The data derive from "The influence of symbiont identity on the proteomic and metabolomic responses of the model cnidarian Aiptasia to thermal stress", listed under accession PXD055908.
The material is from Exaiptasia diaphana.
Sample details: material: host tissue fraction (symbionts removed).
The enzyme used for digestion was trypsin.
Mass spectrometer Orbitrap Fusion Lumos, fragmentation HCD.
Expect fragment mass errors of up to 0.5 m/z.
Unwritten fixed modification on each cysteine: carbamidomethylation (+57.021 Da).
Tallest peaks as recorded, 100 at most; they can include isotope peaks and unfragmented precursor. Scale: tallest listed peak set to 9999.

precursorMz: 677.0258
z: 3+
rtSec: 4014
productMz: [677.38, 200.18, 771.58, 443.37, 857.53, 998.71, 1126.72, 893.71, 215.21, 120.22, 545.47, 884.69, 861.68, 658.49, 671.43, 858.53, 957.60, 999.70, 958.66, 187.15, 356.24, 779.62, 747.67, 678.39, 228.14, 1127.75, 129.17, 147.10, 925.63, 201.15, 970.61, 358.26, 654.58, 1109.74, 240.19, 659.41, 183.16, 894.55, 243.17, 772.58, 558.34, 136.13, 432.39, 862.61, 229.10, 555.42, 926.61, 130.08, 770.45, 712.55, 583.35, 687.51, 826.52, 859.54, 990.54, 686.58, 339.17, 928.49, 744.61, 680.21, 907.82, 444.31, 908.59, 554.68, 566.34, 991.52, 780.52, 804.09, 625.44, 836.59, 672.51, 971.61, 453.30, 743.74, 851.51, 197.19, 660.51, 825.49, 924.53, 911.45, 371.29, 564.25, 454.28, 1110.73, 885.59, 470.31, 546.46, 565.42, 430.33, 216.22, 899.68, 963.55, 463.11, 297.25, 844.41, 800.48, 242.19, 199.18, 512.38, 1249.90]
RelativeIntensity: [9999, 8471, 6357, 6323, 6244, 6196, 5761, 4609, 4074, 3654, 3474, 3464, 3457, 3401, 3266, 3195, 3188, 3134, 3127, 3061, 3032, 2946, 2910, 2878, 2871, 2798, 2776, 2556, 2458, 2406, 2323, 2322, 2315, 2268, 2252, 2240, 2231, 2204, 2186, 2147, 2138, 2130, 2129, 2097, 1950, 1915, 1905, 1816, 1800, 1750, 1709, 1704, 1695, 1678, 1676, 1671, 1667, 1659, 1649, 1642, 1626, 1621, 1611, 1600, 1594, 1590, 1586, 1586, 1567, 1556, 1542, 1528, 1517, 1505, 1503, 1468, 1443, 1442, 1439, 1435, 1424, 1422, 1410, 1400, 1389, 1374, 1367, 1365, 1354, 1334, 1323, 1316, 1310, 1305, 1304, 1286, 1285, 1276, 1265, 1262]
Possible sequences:
1. LTNNDIEQMISVLDPAKK [99%]
Molecular formula: C87H149N23O30S
Error: -0.3 ppm
Share of listed intensity explained: 20%
Bond coverage: 8 of 17
Protein match: EF-hand domain-containing protein (A0A913YXA9)
Taxon: Exaiptasia diaphana
Ions assigned: 129.17 is y1-H2O; 147.10 is y1; 187.15 is a2; 197.19 is b2-H2O; 215.21 is b2; 443.37 is y4; 444.31 is y4 M+1; 558.34 is y5 or b5; 671.43 is y6 or b6; 680.21 is y12²⁺ or b12²⁺; 770.45 is y7; 800.48 is b7; 857.53 is y8; 858.53 is y8 M+1; 911.45 is b8-NH3; 928.49 is b8; 970.61 is y9; 971.61 is y9 M+1